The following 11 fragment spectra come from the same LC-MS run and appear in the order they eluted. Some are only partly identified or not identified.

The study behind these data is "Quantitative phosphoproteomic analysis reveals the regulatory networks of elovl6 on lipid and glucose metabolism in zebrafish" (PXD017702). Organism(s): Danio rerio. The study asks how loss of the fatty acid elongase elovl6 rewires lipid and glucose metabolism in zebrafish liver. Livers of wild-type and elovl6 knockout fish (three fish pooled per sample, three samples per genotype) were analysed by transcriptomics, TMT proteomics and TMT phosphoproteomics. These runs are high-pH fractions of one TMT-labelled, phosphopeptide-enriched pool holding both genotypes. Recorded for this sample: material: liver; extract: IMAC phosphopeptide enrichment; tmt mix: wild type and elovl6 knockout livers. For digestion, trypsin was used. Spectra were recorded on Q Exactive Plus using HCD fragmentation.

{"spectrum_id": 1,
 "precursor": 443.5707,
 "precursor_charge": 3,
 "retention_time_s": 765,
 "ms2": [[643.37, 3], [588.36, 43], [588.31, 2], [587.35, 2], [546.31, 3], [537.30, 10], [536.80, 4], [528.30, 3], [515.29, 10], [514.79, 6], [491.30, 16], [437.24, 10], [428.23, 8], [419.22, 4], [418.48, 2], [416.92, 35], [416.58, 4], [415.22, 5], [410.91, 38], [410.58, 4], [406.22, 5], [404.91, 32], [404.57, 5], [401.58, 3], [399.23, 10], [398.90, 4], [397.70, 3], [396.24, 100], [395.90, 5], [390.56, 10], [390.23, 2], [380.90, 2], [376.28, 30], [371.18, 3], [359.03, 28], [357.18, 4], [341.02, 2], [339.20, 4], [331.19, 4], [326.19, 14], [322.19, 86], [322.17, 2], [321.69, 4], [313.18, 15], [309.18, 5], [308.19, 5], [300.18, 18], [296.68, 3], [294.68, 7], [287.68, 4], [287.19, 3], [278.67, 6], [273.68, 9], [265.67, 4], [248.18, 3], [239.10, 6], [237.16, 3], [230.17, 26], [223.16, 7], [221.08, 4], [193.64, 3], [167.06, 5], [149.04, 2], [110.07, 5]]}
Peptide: [TMT6plex]-RSTS[Phospho]PDK[TMT6plex] 0.85; else [TMT6plex]-RST[Phospho]SPDK[TMT6plex] 0.10
PTMs: a TMT 6/10/11-plex tag on the N-terminus, phosphorylation on S4 and a TMT 6/10/11-plex tag on K7; Matched intensity: 39%; Source protein: Ccdc6a protein (ccdc6a, Q7ZUC4); Observed mass: 1327.690 Da
Labelled peaks, assuming the first:
322.19	b4-H3PO4^2
588.36	y3
410.91	precursor-H3PO4^3
376.28	y1
230.17	cleaved tag
491.30	y2
428.23	b6-H3PO4^2
294.68	y3^2
278.67	b3-H2O^2
287.68	b3^2
237.16	b2^2
371.18	b4^2
193.64	b1^2
643.37	b4-H3PO4

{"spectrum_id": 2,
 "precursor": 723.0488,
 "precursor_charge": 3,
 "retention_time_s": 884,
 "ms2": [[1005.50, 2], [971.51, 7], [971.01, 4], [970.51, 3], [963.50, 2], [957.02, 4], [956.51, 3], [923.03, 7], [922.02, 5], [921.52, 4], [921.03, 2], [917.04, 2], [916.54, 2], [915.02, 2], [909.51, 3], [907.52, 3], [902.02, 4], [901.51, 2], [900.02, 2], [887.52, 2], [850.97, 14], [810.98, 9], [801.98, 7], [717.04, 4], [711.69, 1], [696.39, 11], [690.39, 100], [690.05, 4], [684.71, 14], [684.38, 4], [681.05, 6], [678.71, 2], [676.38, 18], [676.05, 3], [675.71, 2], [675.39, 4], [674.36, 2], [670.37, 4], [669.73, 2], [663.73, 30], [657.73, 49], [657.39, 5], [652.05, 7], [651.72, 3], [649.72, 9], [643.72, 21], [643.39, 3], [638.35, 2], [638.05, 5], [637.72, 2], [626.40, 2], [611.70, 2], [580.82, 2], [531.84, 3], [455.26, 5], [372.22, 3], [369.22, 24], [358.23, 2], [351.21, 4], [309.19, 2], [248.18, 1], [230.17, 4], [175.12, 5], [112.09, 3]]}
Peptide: [TMT6plex]-QAASRPS[Phospho]PK[TMT6plex]RT[Phospho]PPR 0.85; else none of these 0.15
PTMs: a TMT 6/10/11-plex tag on the N-terminus, phosphorylation on S7, a TMT 6/10/11-plex tag on K9 and phosphorylation on T11; Matched intensity: 37%; Source protein: Serine/arginine repetitive matrix 2 (srrm2, F1QLP6); Observed mass: 2166.125 Da
Labelled peaks:
690.39	precursor-H3PO4^3
369.22	y3
850.97	b11-H3PO4^2
175.12	y1
455.26	b7-H3PO4^2
351.21	y3-H2O
230.17	cleaved tag
717.04	precursor-H2O^3
909.51	b7-H3PO4
531.84	y7-H3PO4^2
112.09	R-NH3 immonium
372.22	b5^2
358.23	b1
580.82	y7^2

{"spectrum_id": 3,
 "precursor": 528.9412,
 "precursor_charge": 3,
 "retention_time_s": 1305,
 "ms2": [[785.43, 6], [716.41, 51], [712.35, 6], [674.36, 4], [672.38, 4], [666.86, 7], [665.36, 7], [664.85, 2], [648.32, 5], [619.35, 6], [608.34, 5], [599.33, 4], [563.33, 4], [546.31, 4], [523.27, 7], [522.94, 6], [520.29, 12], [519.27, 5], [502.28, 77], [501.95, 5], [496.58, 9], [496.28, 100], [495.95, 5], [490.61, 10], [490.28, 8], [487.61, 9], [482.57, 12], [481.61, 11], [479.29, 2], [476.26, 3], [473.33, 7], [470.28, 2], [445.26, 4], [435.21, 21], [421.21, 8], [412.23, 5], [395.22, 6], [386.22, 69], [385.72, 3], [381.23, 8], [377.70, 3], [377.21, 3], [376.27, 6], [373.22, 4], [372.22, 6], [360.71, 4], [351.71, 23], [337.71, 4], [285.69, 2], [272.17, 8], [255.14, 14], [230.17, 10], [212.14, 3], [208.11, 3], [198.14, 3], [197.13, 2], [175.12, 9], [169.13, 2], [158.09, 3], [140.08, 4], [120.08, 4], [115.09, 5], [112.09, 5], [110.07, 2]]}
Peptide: [TMT6plex]-TNTRS[Phospho]PVFTPR 0.99
PTMs: a TMT 6/10/11-plex tag on the N-terminus and phosphorylation on S5; Matched intensity: 57%; Source protein: Guanine nucleotide exchange factor VAV2 isoform X6 (vav2, A0AB32TC49); Observed mass: 1583.802 Da
Labelled peaks:
496.28	precursor-H3PO4^3
386.22	b5-H3PO4^2
716.41	y6
351.71	b4^2
435.21	b5^2
255.14	y2-NH3
520.29	y4
230.17	cleaved tag
175.12	y1
272.17	y2
523.27	precursor-NH3^3
619.35	y5
522.94	precursor-H2O^3
785.43	y7-H3PO4
608.34	b9-H3PO4^2
112.09	R-NH3 immonium
648.32	b9-H2O^2
445.26	b2
373.22	y3
120.08	F immonium
546.31	b3
158.09	y1-NH3
197.13	PV internal
169.13	PV-CO internal

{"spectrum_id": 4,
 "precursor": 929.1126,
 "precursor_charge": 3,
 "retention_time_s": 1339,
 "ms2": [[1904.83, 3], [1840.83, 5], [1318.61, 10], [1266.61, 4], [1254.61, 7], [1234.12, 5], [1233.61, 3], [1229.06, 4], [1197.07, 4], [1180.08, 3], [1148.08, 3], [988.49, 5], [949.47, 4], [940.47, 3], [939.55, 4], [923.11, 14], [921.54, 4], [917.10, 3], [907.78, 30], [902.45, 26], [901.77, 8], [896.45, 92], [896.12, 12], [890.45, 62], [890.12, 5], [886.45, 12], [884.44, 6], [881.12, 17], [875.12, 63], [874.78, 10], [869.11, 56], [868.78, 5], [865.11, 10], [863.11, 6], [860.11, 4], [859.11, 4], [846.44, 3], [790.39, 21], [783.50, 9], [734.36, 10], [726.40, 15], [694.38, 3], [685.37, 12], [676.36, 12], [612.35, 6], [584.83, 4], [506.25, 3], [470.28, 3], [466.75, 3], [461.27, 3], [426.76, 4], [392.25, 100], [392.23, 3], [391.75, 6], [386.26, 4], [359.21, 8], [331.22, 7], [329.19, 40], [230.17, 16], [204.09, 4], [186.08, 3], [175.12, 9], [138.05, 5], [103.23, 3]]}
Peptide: [TMT6plex]-EM[Oxidation]GINPTNTDSNTQSS[Phospho]PK[TMT6plex]PGR 0.95
PTMs: a TMT 6/10/11-plex tag on the N-terminus, oxidation on M2, phosphorylation on S16 and a TMT 6/10/11-plex tag on K18; Matched intensity: 55%; Source protein: Drebrin-like b (dbnlb, F1QIB3); Observed mass: 2784.316 Da
Labelled peaks:
392.25	y5^2
896.45	precursor-H3PO4^3
329.19	y3
907.78	precursor-CH4SO^3
790.39	b5
230.17	cleaved tag
726.40	b5-CH4SO
923.11	precursor-H2O^3
685.37	y11-H3PO4^2
676.36	b4
1318.61	b10
734.36	y11^2
783.50	y5
175.12	y1
359.21	b1
331.22	a1
1254.61	b10-CH4SO
612.35	b4-CH4SO
988.49	b7
426.76	y6-H3PO4^2
949.47	y16-H3PO4^2
1229.06	b18^2
584.83	y9-H3PO4^2
939.55	y7-H3PO4
470.28	y7-H3PO4^2
1180.08	b18-H3PO4^2
466.75	y6-H2O^2
1904.83	b16-H3PO4
506.25	b2

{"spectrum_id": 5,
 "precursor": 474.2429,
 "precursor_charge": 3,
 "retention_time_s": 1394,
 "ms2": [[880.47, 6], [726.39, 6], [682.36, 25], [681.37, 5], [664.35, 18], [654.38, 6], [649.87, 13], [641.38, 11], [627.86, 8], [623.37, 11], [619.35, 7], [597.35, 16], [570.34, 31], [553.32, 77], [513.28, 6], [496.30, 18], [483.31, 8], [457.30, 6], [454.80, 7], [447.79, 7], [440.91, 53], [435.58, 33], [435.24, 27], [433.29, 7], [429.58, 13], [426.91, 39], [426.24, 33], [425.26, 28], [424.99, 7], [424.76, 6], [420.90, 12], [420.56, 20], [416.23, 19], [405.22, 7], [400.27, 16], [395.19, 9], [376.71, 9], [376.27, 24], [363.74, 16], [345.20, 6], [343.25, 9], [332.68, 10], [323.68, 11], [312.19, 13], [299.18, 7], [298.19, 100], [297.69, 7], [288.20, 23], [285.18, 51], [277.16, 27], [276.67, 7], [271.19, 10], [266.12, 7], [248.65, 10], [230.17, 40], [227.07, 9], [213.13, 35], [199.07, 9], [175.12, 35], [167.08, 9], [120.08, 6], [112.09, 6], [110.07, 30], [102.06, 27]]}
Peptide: [TMT6plex]-LGT[Phospho]SAEGAHLR 0.55; else [TMT6plex]-LGTS[Phospho]AEGAHLR 0.40
Source protein: Rab3 GTPase-activating protein catalytic subunit (rab3gap1, Q6NUV0); Observed mass: 1419.707 Da
Labelled peaks, assuming the first:
553.32	y5
230.17	cleaved tag
175.12	y1
213.13	y3^2
570.34	b4-H3PO4
110.07	H immonium
425.26	y3
102.06	E immonium
277.16	y5^2
682.36	y6
288.20	y2
496.30	y4
664.35	y6-H2O
400.27	b2
641.38	b5-H3PO4
248.65	y4^2
332.68	y6-H2O^2
343.25	b1
483.31	b3-H3PO4
266.12	GAH internal
112.09	R-NH3 immonium

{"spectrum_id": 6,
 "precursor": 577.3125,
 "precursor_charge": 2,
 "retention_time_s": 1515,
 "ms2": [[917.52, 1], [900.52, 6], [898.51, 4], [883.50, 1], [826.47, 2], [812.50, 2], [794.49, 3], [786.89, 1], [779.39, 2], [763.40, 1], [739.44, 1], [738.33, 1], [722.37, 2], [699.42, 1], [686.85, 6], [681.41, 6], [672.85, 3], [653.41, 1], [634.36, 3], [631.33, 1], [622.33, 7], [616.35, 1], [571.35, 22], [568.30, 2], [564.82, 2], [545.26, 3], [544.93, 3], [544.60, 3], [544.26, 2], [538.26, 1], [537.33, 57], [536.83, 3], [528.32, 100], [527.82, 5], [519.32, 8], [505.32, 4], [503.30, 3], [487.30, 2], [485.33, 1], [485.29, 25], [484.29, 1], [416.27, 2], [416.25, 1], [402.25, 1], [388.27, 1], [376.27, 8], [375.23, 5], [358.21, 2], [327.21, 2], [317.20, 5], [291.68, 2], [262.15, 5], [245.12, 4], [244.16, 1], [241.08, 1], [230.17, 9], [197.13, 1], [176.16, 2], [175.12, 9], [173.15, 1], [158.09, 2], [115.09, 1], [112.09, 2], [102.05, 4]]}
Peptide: [TMT6plex]-SVS[Phospho]PVISR 0.99
PTMs: a TMT 6/10/11-plex tag on the N-terminus and phosphorylation on S3; Matched intensity: 55%; Source protein: Nuclear cap-binding protein subunit 3 (ncbp3, Q803E1); Observed mass: 1152.610 Da
Labelled peaks:
528.32	precursor-H3PO4^2
485.29	b3-H3PO4
571.35	y5
175.12	y1
230.17	cleaved tag
681.41	b5-H3PO4
375.23	y3
262.15	y2
317.20	b1
245.12	y2-NH3
794.49	b6-H3PO4
158.09	y1-NH3
416.27	b2
112.09	R-NH3 immonium
568.30	precursor-H2O^2
358.21	y3-NH3
779.39	b5
739.44	y7-H3PO4
388.27	a2
197.13	PV internal

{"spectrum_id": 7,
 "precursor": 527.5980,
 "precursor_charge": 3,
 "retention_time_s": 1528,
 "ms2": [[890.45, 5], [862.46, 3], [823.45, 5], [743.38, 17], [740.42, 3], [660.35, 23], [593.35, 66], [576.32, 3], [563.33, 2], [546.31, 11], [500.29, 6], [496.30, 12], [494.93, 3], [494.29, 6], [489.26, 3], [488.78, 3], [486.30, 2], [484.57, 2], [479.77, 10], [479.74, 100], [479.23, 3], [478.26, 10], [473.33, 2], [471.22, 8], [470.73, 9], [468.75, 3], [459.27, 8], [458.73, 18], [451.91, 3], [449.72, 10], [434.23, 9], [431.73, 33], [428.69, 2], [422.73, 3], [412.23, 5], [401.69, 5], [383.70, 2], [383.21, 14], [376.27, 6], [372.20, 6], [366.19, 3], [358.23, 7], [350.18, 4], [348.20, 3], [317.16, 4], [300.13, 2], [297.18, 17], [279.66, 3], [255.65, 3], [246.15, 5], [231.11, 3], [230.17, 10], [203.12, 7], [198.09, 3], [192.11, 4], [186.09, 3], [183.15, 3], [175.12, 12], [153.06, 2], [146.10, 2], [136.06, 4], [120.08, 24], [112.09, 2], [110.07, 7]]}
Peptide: [TMT6plex]-QTSNT[Phospho]FPLHAR 0.99
PTMs: a TMT 6/10/11-plex tag on the N-terminus and phosphorylation on T5; Matched intensity: 46%; Source protein: Lymphocyte cytosolic protein 2a isoform X1 (lcp2a, A0AC58I876); Observed mass: 1579.772 Da
Labelled peaks:
593.35	y5
120.08	F immonium
660.35	b4
743.38	b5-H3PO4
297.18	y5^2
383.21	y3
175.12	y1
496.30	y4
546.31	b3
230.17	cleaved tag
459.27	b2
358.23	b1
110.07	H immonium
412.23	y7-H3PO4^2
246.15	y2
890.45	b6-H3PO4
823.45	y7-H3PO4
192.11	y3^2
576.32	y5-NH3
740.42	y6
494.93	precursor-H3PO4^3
348.20	PLH internal
366.19	y3-NH3
112.09	R-NH3 immonium

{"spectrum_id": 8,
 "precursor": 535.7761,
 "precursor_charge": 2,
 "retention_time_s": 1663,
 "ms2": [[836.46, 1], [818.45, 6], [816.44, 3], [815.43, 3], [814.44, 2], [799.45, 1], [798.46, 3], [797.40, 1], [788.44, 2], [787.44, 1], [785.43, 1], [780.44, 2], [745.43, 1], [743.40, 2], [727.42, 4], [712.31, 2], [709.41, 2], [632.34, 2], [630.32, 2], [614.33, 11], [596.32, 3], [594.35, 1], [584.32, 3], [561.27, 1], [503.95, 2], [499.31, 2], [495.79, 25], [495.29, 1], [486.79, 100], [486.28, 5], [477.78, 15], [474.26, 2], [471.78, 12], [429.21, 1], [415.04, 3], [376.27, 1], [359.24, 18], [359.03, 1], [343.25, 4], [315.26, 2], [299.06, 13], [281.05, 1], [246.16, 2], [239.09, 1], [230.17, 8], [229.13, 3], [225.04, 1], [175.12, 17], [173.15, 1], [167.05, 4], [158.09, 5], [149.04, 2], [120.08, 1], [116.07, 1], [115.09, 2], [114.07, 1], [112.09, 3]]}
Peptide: [TMT6plex]-LS[Phospho]SDLAR 0.55; else [TMT6plex]-LSS[Phospho]DLAR 0.45
Source protein: E3 ubiquitin-protein ligase RBBP6 isoform 1 (rbbp6, E7EXE9); Observed mass: 1069.538 Da
Labelled peaks, assuming the first:
486.79	precursor-H3PO4^2
359.24	y3
175.12	y1
614.33	b4-H3PO4
230.17	cleaved tag
158.09	y1-NH3
727.42	b5-H3PO4
343.25	b1
798.46	b6-H3PO4
229.13	y2-NH3
112.09	R-NH3 immonium
630.32	y6-H3PO4
246.16	y2
712.31	b4
315.26	a1
499.31	b3-H3PO4
474.26	y4

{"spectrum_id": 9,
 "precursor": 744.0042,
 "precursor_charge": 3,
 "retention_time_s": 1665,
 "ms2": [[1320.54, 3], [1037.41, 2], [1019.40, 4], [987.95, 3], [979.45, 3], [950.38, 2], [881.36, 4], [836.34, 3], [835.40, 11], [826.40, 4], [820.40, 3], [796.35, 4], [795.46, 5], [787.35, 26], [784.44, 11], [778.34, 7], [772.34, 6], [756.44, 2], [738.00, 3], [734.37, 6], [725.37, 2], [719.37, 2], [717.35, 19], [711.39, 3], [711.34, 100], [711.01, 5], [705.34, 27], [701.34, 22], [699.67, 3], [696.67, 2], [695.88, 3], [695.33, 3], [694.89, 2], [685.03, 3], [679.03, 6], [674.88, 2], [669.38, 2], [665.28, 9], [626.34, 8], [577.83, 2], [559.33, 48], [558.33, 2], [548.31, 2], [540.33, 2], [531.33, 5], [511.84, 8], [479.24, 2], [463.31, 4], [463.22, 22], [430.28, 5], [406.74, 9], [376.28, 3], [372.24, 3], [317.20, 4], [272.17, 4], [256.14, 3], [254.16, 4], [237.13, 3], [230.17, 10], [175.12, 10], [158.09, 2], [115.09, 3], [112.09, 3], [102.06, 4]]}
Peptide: [TMT6plex]-SLEPRPWSS[Phospho]TDSDSSNR 0.75; else [TMT6plex]-SLEPRPWS[Phospho]STDSDSSNR 0.20
Source protein: R3H domain-containing protein 2 isoform X1 (r3hdm2, A0AC58JWM1); Observed mass: 2228.991 Da
Labelled peaks, assuming the first:
711.34	precursor-H3PO4^3
559.33	b3
787.35	y14-H3PO4^2
463.22	y4
835.40	b13-H3PO4^2
230.17	cleaved tag
175.12	y1
406.74	b5^2
665.28	y6
626.34	b9-H3PO4^2
734.37	b11-H3PO4^2
531.33	a3
795.46	b5-NH3
430.28	b2
102.06	E immonium
881.36	y8
254.16	PR internal
317.20	b1
112.09	R-NH3 immonium
1320.54	y12-H3PO4
836.34	y14^2
979.45	b16-H3PO4^2
738.00	precursor-H2O^3
548.31	b7^2
1037.41	y10-H3PO4
158.09	y1-NH3
950.38	y9-H3PO4

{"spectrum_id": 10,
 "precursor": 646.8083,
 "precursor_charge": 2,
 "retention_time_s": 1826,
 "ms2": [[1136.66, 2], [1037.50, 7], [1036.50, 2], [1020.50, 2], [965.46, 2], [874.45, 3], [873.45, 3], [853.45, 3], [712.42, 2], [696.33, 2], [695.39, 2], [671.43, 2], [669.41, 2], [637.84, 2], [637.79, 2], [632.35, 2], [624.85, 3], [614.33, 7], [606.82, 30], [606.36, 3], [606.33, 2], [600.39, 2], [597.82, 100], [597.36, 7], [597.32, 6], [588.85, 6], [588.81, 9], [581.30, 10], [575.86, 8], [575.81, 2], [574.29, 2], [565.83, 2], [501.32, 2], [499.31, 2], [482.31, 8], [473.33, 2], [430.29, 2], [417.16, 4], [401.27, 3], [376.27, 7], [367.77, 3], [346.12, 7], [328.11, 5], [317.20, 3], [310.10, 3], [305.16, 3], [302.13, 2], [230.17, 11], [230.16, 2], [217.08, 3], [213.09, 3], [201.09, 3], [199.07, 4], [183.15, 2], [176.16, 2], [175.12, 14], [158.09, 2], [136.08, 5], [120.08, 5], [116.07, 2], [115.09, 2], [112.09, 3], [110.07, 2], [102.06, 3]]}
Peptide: [TMT6plex]-SLS[Phospho]DTSAFR 0.98
PTMs: a TMT 6/10/11-plex tag on the N-terminus and phosphorylation on S3; Matched intensity: 49%; Source protein: Phosphatase and actin regulator (phactr2, A0AB32T3V4); Observed mass: 1291.602 Da
Labelled peaks:
597.82	precursor-H3PO4^2
175.12	y1
230.17	cleaved tag
581.30	y5
614.33	b4-H3PO4
120.08	F immonium
199.07	DT-H2O internal
874.45	b7-H3PO4 13C
217.08	DT internal
873.45	b7-H3PO4
317.20	b1
305.16	y2-NH3
112.09	R-NH3 immonium
499.31	b3-H3PO4
158.09	y1-NH3
696.33	y6
430.29	b2

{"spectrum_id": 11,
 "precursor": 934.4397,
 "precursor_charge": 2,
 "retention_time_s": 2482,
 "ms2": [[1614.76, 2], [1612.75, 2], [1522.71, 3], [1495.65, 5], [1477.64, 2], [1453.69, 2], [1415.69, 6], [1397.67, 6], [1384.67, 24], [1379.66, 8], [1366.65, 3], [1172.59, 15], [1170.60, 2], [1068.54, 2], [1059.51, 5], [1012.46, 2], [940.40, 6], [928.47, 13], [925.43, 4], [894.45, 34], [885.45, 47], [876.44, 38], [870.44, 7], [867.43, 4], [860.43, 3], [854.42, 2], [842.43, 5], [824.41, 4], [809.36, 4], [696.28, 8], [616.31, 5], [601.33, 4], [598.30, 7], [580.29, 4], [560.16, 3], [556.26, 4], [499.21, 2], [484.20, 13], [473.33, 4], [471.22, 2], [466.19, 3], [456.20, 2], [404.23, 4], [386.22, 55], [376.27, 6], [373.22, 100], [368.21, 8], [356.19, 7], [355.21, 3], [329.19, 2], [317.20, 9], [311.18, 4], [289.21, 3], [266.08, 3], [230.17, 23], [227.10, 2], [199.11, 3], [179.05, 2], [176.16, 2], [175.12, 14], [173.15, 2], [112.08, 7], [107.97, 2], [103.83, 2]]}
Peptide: [TMT6plex]-SS[Phospho]PDLMPTELDPTR 0.99
PTMs: a TMT 6/10/11-plex tag on the N-terminus and phosphorylation on S2; Matched intensity: 69%; Source protein: Sorbin and SH3 domain-containing protein 1 isoform X1 (sorbs1, A0AB32T8J5); Observed mass: 1866.865 Da
Labelled peaks:
373.22	y3
386.22	b2-H3PO4
885.45	precursor-H3PO4^2
1384.67	y12
230.17	cleaved tag
1172.59	y10
175.12	y1
928.47	y8
484.20	b2
317.20	b1
696.28	b4
356.19	y3-NH3
598.30	b4-H3PO4
940.40	b6
1397.67	b11-H3PO4
1059.51	y9
1495.65	b11
842.43	b6-H3PO4
925.43	precursor-H2O^2
601.33	y5
809.36	b5
556.26	PTELD internal
466.19	b2-H2O
289.21	a1
1366.65	y12-H2O
355.21	y3-H2O
199.11	PT internal
456.20	a2
471.22	y4-NH3
1453.69	y13-H3PO4
1477.64	b11-H2O